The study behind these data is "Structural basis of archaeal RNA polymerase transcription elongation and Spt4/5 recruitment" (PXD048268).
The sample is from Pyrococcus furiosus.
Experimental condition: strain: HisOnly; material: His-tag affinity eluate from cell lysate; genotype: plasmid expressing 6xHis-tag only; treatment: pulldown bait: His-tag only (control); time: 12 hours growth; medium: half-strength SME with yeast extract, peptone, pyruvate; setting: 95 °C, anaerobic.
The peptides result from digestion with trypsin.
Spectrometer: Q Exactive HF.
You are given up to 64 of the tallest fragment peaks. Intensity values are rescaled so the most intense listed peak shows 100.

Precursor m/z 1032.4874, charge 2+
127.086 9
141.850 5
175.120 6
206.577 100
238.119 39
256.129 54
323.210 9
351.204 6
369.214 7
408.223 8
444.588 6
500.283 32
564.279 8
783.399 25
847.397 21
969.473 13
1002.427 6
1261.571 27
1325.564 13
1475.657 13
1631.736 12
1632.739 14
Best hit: GPTIGVDVYEGEPADM[Oxidation]LER 0.90
Modifications: oxidation on M16; Calculated mass: 2062.9517 Da; Precursor error: +4.1 ppm; Explained intensity: 62%; Bond coverage: 6 of 18; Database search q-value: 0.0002; From protein: Thermosome subunit (PFDSM3638_09940, A0A5C0XS07); Protein's organism: Pyrococcus furiosus; Order taken from the database: G1-T3, G5-V8, Y9-E12, P13-D15, M16-E18
Assignments: 127.086 [a2], 175.120 [y1], 238.119 [b3-H2O], 256.129 [b3], 351.204 [b4-H2O], 369.214 [b4], 408.223 [b5-H2O], 500.283 [y4-CH4SO], 564.279 [y4], 783.399 [y7-CH4SO], 847.397 [y7], 1261.571 [y11-CH4SO], 1325.564 [y11], 1475.657 [y13-CH4SO]